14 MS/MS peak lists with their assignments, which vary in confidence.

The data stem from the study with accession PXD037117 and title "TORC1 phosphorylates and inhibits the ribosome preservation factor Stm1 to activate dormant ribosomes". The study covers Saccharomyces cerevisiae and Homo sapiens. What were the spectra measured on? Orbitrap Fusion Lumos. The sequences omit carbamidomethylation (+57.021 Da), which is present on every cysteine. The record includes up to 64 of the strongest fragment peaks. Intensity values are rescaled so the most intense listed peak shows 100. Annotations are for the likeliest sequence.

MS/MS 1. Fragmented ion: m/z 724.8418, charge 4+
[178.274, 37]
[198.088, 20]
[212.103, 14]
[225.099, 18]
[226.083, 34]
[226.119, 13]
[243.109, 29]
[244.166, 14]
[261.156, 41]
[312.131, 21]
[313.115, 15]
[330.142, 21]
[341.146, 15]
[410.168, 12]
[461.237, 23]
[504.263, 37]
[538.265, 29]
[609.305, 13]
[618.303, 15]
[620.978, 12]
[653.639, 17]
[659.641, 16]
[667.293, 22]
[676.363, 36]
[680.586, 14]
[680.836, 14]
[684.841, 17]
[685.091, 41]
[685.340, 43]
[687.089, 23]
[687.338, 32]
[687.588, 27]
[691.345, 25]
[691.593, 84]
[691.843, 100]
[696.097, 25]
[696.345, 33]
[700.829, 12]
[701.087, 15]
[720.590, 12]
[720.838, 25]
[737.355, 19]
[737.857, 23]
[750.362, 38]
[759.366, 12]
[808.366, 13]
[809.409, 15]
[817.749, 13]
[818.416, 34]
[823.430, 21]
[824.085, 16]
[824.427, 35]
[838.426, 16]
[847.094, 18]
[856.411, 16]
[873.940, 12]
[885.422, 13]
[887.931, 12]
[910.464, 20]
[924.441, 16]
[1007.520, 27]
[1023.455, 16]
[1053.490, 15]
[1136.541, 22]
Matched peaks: no assignments
Peptide call: unidentified

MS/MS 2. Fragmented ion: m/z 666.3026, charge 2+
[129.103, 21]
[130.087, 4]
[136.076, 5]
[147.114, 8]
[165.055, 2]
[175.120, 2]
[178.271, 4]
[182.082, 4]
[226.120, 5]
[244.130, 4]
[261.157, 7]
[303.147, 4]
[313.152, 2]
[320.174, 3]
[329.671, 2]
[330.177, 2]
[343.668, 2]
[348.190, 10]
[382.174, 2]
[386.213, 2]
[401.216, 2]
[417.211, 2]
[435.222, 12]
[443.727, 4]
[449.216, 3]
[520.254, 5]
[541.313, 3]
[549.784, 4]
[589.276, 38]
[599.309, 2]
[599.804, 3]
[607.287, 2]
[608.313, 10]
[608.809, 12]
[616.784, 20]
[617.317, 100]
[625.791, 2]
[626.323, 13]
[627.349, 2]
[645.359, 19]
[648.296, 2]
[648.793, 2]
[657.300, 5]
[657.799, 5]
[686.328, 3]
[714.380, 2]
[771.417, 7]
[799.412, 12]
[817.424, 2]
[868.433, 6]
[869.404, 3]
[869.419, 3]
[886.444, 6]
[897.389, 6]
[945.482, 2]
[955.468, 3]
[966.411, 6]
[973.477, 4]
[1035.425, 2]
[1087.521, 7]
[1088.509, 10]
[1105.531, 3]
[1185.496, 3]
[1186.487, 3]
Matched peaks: {"147.114": "y1", "261.157": "y2", "348.190": "y3", "435.222": "y4", "645.359": "y6", "320.174": "b2", "449.216": "b3", "520.254": "b4", "897.389": "b7", "1185.496": "b10", "129.103": "y1-18", "130.087": "y1-17", "244.130": "y2-17", "330.177": "y3-18", "417.211": "y4-18", "627.349": "y6-18", "714.380": "y7-98", "303.147": "b2-17", "589.276": "b5-98", "686.328": "b6-98", "343.668": "b6-98(2+)", "799.412": "b7-98", "886.444": "b8-98", "966.411": "b8-18", "443.727": "b8-98(2+)", "973.477": "b9-98", "1087.521": "b10-98", "869.404": "a7", "617.317": "p-98(2+)", "657.300": "p-18(2+)", "657.799": "p-17(2+)", "136.076": "Imm-Y", "1186.487": "b10 isotope"}
Peptide call: YREAS(+79.97)PLSSNK - 99%
Modified residues: phosphorylation on S5; Chemical formula: C53H87N16O22P; Calculated monoisotopic mass: 1330.5918 Da; Explained intensity: 70%; Order taken from the database: Y1-R2, P6-L7

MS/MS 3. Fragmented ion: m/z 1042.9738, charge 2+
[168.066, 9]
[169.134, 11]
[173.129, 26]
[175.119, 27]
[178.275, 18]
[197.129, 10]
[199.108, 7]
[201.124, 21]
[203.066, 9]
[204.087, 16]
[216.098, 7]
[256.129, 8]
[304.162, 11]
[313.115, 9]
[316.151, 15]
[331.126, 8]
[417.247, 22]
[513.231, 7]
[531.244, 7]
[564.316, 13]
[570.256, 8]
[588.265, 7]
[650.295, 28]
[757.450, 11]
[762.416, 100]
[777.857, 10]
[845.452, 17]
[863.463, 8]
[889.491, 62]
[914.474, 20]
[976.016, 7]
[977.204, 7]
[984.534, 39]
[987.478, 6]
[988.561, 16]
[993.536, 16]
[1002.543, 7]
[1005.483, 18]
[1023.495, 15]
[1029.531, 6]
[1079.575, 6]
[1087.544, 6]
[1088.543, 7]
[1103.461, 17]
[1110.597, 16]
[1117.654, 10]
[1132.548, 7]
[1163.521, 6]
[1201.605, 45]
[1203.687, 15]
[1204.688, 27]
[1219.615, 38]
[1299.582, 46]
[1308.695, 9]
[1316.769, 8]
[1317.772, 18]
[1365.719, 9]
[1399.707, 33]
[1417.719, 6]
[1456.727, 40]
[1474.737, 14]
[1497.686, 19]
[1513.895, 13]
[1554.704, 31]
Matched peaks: {"175.119": "y1", "304.162": "y2", "417.247": "y3", "564.316": "y4", "762.416": "y6", "1103.461": "y8", "1299.582": "y10", "650.295": "y10(2+)", "1497.686": "y12", "1554.704": "y13", "777.857": "y13(2+)", "201.124": "b2", "316.151": "b3", "531.244": "b5", "588.265": "b6", "845.452": "y7-98", "1005.483": "y8-98", "1201.605": "y10-98", "1399.707": "y12-98", "1456.727": "y13-98", "513.231": "b5-18", "570.256": "b6-18", "173.129": "a2", "169.134": "internal-PV-28", "197.129": "internal-PV", "199.108": "internal-PT", "203.066": "internal-DS", "216.098": "internal-SQ", "256.129": "internal-GPT", "313.115": "internal-DSQ-18", "331.126": "internal-DSQ"}
Peptide call: TVDSQGPTPVCT(+79.97)PTFLER - 98%
Modified residues: phosphorylation on T12; Chemical formula: C86H138N23O33PS; Calculated monoisotopic mass: 2083.9286 Da; Explained intensity: 57%; Order taken from the database: T1-V2, S4-Q5, P7-T8, P9-V10, C11-T12, P13-T14

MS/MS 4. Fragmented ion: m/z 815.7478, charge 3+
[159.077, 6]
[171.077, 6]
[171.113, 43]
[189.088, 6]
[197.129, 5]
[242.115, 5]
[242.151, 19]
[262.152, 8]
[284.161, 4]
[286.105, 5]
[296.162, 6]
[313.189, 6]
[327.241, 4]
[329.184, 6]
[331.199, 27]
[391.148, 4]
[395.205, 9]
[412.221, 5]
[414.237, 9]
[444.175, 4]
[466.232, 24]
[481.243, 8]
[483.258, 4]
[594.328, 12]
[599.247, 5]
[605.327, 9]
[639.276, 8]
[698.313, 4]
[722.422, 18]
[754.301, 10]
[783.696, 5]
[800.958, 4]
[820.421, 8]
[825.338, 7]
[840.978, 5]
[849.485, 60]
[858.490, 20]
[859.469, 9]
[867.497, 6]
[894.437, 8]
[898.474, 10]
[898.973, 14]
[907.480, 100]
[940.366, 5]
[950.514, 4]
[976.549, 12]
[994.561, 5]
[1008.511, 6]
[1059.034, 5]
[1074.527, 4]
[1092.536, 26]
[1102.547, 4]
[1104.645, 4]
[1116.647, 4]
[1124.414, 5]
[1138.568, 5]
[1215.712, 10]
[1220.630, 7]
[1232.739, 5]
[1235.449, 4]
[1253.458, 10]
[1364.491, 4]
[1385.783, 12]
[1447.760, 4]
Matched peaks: {"331.199": "y3", "599.247": "y5", "698.313": "y6", "894.437": "y8", "1092.536": "y10", "1220.630": "y11", "1447.760": "y13", "907.480": "y17(2+)", "1008.511": "y19(2+)", "1059.034": "y20(2+)", "1102.547": "y21(2+)", "171.113": "b2", "242.151": "b3", "329.184": "b4", "313.189": "y3-18", "414.237": "y4-98", "994.561": "y10-98", "1074.527": "y10-18", "858.490": "y17-98(2+)", "898.474": "y17-18(2+)", "898.973": "y17-17(2+)", "412.221": "b5-18", "159.077": "internal-AS", "171.077": "internal-ST-18", "189.088": "internal-ST", "197.129": "internal-PV", "296.162": "internal-PPT", "391.148": "internal-STSD", "481.243": "internal-PPTAN", "594.328": "internal-PPTANI"}
Peptide call: GIASTSDPPTANIKPTPVVST(+79.97)PSK - 85% / GIASTSDPPTANIKPTPVVS(+79.97)TPSK - 10%
Modified residues: phosphorylation on T21; Chemical formula: C103H174N27O39P; Calculated monoisotopic mass: 2444.2200 Da; Explained intensity: 57%; Order taken from the database: G1-I2, S6-D7, P8-A11, N12-I13, P15-T16, P17-V18, S20-T21, P22-K24

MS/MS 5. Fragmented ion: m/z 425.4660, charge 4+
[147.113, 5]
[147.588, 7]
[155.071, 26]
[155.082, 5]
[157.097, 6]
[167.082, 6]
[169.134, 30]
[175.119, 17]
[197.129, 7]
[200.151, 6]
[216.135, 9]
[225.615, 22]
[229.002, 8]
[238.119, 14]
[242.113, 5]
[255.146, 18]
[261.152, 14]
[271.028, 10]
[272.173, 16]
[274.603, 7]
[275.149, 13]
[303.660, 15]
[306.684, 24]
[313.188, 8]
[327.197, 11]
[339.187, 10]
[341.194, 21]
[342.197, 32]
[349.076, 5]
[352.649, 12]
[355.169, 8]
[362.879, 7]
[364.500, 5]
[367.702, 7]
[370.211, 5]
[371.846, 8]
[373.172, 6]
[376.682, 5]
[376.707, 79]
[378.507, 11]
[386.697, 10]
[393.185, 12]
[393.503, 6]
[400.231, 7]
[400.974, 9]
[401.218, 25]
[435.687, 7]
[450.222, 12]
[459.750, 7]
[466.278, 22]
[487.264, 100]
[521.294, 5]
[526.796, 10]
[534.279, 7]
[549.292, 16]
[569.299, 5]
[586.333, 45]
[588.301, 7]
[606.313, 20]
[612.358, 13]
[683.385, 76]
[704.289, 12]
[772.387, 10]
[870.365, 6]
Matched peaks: {"175.119": "y1", "272.173": "y2", "400.231": "y3", "487.264": "y4", "586.333": "y5", "683.385": "y6", "342.197": "y6(2+)", "526.796": "y10(2+)", "147.588": "b2(2+)", "274.603": "b4(2+)", "704.289": "b6", "352.649": "b6(2+)", "371.846": "b10(3+)", "255.146": "y2-17", "772.387": "y14-18(2+)", "450.222": "b4-98", "225.615": "b4-98(2+)", "549.292": "b5-98", "275.149": "b5-98(2+)", "606.313": "b6-98", "303.660": "b6-98(2+)", "870.365": "b8-18", "435.687": "b8-18(2+)", "459.750": "b9-98(2+)", "400.974": "p-98(4+)", "155.082": "internal-GP", "157.097": "internal-VG", "169.134": "internal-PV-28", "197.129": "internal-PV", "216.135": "internal-SK", "242.113": "internal-GPS", "313.188": "internal-PSK", "370.211": "internal-GPSK"}
Peptide call: HRS(+79.97)SVGPSKPVSQPR - 55% / HRSS(+79.97)VGPSKPVSQPR - 45%

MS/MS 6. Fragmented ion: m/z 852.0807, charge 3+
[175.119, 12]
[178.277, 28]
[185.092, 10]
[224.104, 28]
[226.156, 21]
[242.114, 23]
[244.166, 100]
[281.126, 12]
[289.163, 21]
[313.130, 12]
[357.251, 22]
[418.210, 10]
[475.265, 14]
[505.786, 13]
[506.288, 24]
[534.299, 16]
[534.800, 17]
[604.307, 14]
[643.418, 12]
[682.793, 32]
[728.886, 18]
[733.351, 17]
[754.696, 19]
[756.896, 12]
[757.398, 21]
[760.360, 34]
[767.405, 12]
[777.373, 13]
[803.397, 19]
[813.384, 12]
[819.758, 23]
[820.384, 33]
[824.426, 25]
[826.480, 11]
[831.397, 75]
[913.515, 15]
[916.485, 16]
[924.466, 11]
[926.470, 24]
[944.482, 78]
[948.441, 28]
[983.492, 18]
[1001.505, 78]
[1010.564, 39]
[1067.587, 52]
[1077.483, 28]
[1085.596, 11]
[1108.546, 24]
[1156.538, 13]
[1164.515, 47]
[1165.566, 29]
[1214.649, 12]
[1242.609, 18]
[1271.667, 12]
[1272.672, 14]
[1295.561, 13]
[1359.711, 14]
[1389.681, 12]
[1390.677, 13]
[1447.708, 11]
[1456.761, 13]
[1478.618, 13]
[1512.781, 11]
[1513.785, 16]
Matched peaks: no assignments
Peptide call: unidentified

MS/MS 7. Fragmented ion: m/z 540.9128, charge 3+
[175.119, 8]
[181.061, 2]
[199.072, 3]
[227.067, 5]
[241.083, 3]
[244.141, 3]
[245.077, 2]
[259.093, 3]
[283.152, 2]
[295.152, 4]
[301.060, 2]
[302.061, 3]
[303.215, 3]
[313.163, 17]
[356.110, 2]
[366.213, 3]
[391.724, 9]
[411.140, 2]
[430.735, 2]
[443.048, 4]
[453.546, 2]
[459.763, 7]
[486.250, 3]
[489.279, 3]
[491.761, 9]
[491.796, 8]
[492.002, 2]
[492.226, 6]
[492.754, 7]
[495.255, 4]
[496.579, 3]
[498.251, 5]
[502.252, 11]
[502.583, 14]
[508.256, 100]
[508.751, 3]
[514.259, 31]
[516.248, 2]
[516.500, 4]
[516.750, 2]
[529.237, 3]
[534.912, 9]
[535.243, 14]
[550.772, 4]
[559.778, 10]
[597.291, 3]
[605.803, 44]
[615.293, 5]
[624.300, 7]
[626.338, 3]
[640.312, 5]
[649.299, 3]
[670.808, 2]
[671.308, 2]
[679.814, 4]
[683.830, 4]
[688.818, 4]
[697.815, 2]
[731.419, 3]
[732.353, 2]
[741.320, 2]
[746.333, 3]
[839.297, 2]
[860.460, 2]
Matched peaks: {"175.119": "y1", "626.338": "y5", "391.724": "y6(2+)", "492.754": "y8(2+)", "605.803": "y10(2+)", "244.141": "b2", "411.140": "b3", "839.297": "b7", "597.291": "y10-17(2+)", "640.312": "y11-98(2+)", "683.830": "y12-98(2+)", "313.163": "b3-98", "741.320": "b7-98", "508.256": "p-98(3+)", "534.912": "p-18(3+)", "535.243": "p-17(3+)"}
Peptide call: RSS(+79.97)PESDRQVHSR - 98%
Modified residues: phosphorylation on S3; Chemical formula: C60H102N25O26P; Calculated monoisotopic mass: 1619.7165 Da; Explained intensity: 51%; Order taken from the database: R1-S2, P4-E5, S6-D7, Q9-S12

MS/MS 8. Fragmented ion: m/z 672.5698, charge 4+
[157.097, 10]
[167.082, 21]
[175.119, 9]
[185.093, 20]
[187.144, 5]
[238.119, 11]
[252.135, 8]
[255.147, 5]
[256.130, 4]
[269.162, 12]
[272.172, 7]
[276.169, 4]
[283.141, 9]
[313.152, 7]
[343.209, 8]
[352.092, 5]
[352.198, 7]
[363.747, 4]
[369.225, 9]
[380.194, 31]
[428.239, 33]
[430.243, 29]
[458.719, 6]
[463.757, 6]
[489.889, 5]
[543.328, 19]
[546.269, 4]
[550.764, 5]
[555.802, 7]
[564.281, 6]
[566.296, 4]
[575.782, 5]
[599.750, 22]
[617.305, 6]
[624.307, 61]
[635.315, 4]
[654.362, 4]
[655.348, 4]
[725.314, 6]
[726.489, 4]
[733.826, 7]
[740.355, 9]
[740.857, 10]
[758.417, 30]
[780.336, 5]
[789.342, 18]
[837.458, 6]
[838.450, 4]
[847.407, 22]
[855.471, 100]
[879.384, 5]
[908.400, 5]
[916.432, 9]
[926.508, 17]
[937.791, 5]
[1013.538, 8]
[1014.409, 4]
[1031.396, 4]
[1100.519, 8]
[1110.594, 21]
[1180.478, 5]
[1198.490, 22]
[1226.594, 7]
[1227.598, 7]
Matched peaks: {"175.119": "y1", "272.172": "y2", "343.209": "y3", "430.243": "y4", "543.328": "y5", "758.417": "y7", "855.471": "y8", "428.239": "y8(2+)", "926.508": "y9", "463.757": "y9(2+)", "1013.538": "y10", "1110.594": "y11", "555.802": "y11(2+)", "185.093": "b2", "352.092": "b3", "1198.490": "b11", "599.750": "b11(2+)", "725.314": "b14(2+)", "789.342": "b15(2+)", "255.147": "y2-17", "654.362": "y6-17", "837.458": "y8-18", "838.450": "y8-17", "167.082": "b2-18", "1100.519": "b11-98", "1180.478": "b11-18", "550.764": "b11-98(2+)", "740.355": "b15-98(2+)", "780.336": "b15-18(2+)", "908.400": "b18-17(2+)", "157.097": "a2", "238.119": "internal-PSA-18", "252.135": "internal-PPG", "256.130": "internal-PSA", "283.141": "internal-GQP", "313.152": "internal-QPS", "380.194": "internal-GQPP", "564.281": "internal-PPGQPS", "740.857": "b15-98(2+) isotope"}
Peptide call: SPS(+79.97)PPTQHTGQPPGQPSAPSQLSAPR - 70% / S(+79.97)PSPPTQHTGQPPGQPSAPSQLSAPR - 20%

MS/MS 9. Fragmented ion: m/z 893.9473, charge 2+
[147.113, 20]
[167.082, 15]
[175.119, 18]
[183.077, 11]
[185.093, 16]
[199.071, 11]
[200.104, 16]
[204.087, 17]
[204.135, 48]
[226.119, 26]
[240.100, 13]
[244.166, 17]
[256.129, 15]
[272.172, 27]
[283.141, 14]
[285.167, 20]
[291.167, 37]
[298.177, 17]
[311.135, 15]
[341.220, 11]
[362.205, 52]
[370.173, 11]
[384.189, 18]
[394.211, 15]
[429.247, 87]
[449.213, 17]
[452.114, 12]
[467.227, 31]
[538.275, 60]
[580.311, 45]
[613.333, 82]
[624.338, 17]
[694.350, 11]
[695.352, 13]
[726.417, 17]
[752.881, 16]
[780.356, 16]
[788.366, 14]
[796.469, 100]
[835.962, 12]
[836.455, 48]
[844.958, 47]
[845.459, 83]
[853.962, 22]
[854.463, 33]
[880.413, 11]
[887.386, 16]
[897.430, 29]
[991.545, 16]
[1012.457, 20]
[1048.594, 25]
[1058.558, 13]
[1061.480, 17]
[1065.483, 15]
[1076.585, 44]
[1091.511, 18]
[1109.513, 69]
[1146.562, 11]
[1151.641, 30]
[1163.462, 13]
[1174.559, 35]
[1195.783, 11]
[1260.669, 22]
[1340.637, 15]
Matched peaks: no assignments
Peptide call: no reliable match

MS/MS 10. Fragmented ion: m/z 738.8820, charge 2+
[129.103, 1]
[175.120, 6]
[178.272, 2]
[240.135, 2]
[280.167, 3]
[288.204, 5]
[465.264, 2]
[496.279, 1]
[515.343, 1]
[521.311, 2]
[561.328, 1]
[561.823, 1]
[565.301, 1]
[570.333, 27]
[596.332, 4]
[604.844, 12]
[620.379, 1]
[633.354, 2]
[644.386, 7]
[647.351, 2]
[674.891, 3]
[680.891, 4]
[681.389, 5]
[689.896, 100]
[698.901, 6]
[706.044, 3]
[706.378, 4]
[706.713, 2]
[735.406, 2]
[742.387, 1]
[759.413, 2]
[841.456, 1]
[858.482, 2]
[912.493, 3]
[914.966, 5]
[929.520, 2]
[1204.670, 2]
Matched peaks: {"175.120": "y1", "515.343": "y4", "644.386": "y5", "759.413": "y6", "858.482": "y7", "929.520": "y8", "465.264": "y8(2+)", "570.333": "y10(2+)", "742.387": "y6-17", "841.456": "y7-17", "912.493": "y8-17", "561.328": "y10-18(2+)", "561.823": "y10-17(2+)", "604.844": "y11-98(2+)", "633.354": "y12-98(2+)", "240.135": "b3-98", "521.311": "b6-98", "620.379": "b7-98", "735.406": "b8-98", "1204.670": "b12-98", "689.896": "p-98(2+)", "496.279": "internal-PLAVD"}
Peptide call: LGS(+79.97)PLAVDEALRR - 99%
Modified residues: phosphorylation on S3; Chemical formula: C60H106N19O22P; Calculated monoisotopic mass: 1475.7497 Da; Explained intensity: 78%; Order taken from the database: L1-S3, P4-L5, A10-R12

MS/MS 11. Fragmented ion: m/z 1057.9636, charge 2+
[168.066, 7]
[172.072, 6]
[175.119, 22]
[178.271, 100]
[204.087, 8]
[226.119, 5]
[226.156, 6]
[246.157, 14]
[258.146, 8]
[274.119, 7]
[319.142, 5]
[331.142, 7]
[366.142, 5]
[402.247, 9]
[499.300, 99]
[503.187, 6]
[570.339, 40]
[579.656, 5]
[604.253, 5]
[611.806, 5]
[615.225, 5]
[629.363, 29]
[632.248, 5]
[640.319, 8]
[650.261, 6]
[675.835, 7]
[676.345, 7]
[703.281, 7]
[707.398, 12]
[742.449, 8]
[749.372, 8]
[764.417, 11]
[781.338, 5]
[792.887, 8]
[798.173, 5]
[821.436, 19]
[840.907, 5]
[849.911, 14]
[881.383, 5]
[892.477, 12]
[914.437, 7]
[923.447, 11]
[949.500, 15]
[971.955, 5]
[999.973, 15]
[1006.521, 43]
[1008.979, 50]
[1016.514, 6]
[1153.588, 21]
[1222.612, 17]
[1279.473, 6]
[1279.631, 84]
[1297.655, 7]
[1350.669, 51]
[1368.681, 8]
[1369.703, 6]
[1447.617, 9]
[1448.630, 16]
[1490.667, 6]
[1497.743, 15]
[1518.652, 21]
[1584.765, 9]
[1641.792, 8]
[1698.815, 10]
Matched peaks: {"175.119": "y1", "246.157": "y2", "402.247": "y4", "499.300": "y5", "570.339": "y6", "707.398": "y7", "764.417": "y8", "821.436": "y9", "892.477": "y10", "949.500": "y11", "1006.521": "y12", "1153.588": "y13", "172.072": "b2", "319.142": "b3", "1222.612": "y14-98", "611.806": "y14-98(2+)", "1279.631": "y15-98", "640.319": "y15-98(2+)", "1350.669": "y16-98", "675.835": "y16-98(2+)", "1497.743": "y17-98", "749.372": "y17-98(2+)", "1584.765": "y18-98", "792.887": "y18-98(2+)", "1641.792": "y19-98", "1698.815": "y20-98", "849.911": "y20-98(2+)", "923.447": "y21-98(2+)", "503.187": "b6-17", "650.261": "b7-17", "1447.617": "b17-98", "1518.652": "b18-98", "1008.979": "p-98(2+)", "226.119": "internal-APG", "676.345": "y16-98(2+) isotope"}
Peptide call: GNFGGSFAGS(+79.97)FGGAGGHAPGVAR - 99%
Modified residues: phosphorylation on S10; Chemical formula: C89H128N29O30P; Calculated monoisotopic mass: 2113.9120 Da; Explained intensity: 69%; Order taken from the database: G1-N2, G4-S10, G20-V21

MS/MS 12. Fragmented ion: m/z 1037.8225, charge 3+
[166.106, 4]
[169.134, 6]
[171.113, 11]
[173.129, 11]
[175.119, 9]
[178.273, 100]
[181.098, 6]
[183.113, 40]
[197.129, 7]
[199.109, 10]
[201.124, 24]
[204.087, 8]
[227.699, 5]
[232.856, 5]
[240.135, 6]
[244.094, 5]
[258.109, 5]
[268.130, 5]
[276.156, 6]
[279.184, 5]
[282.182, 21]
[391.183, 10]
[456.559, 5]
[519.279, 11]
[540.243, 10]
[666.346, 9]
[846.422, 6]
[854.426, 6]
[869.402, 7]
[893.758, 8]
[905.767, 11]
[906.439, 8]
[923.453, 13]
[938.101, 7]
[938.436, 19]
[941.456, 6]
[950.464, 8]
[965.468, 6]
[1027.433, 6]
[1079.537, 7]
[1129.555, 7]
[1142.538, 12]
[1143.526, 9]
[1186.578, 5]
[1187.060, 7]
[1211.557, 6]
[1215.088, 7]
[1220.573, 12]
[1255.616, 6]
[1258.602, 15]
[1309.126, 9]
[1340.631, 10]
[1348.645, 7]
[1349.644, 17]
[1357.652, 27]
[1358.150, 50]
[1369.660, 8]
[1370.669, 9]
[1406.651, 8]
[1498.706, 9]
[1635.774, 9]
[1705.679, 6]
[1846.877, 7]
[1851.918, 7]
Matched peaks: {"276.156": "y2", "391.183": "y3", "519.279": "y4", "666.346": "y5", "854.426": "y7", "941.456": "y8", "1142.538": "y10", "1255.616": "y11", "1369.660": "y12", "1498.706": "y13", "1635.774": "y14", "923.453": "y16(2+)", "1406.651": "y25(2+)", "938.101": "y25(3+)", "201.124": "b2", "1186.578": "y21-98(2+)", "1258.602": "y23-98(2+)", "1309.126": "y24-98(2+)", "1357.652": "y25-98(2+)", "183.113": "b2-18", "282.182": "b3-18", "173.129": "a2", "169.134": "internal-VP-28", "171.113": "internal-PT-28", "181.098": "internal-PT-18", "197.129": "internal-VP", "199.109": "internal-PT", "244.094": "internal-EN", "938.436": "y25(3+) isotope", "1143.526": "y10 isotope", "1358.150": "y25-98(2+) isotope", "1370.669": "y12 isotope"}
Peptide call: VTVPTSGNTIES(+79.97)PLHENISNSTSFKDEK - 85% / VTVPTSGNT(+79.97)IESPLHENISNSTSFKDEK - 10%
Modified residues: phosphorylation on S12; Chemical formula: C129H208N35O52P; Calculated monoisotopic mass: 3110.4445 Da; Explained intensity: 55%; Order taken from the database: V1-T2, P4-S12, P13-L14, S19-N20, T22-S23, E27-K28

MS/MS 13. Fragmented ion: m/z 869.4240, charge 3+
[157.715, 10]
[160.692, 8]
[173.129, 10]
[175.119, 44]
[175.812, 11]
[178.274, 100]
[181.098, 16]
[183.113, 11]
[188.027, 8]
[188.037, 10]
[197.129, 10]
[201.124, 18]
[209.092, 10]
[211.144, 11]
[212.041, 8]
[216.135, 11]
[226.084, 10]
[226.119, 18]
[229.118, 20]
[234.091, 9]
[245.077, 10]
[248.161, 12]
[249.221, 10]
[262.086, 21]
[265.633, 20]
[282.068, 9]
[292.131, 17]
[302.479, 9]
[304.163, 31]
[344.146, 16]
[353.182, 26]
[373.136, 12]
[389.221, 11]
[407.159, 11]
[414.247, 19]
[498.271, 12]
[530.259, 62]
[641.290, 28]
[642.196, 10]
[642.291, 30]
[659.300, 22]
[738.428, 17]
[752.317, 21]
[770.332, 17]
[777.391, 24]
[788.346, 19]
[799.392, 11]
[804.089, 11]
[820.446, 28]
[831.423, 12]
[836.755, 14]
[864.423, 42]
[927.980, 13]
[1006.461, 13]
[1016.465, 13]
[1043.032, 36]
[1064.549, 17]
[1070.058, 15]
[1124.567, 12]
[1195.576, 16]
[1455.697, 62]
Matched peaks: no assignments
Peptide call: unidentified

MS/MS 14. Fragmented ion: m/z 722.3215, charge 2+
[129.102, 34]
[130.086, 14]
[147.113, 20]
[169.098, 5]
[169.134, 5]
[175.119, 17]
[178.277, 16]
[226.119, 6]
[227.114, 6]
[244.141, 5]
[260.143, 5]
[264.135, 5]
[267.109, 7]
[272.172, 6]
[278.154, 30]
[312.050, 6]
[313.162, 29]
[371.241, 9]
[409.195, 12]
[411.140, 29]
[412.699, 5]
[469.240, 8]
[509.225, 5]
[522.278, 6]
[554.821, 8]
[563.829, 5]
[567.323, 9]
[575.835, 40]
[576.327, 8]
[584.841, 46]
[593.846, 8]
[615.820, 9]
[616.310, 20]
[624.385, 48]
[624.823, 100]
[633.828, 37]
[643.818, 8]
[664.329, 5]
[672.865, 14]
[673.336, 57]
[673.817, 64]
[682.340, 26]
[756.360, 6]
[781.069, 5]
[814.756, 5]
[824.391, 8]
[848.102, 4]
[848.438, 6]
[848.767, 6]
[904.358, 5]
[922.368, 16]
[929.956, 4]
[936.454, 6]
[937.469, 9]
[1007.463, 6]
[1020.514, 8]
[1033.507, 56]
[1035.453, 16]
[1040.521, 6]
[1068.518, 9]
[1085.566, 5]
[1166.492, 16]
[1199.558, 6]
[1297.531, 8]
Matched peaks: {"147.113": "y1", "278.154": "y2", "409.195": "y3", "522.278": "y4", "936.454": "y8", "1033.507": "y9", "244.141": "b2", "411.140": "b3", "922.368": "b8", "1035.453": "b9", "1166.492": "b10", "1297.531": "b11", "129.102": "y1-18", "130.086": "y1-17", "260.143": "y2-18", "227.114": "b2-17", "313.162": "b3-98", "824.391": "b8-98", "904.358": "b8-18", "412.699": "b8-98(2+)", "937.469": "b9-98", "469.240": "b9-98(2+)", "509.225": "b9-18(2+)", "1068.518": "b10-98", "1199.558": "b11-98", "1007.463": "a9", "673.336": "p-98(2+)"}
Peptide call: SRS(+79.97)PPTSELMMK - 98%
Modified residues: phosphorylation on S3; Chemical formula: C56H99N16O22PS2; Calculated monoisotopic mass: 1442.6299 Da; Explained intensity: 42%; Order taken from the database: S1-R2, P5-E8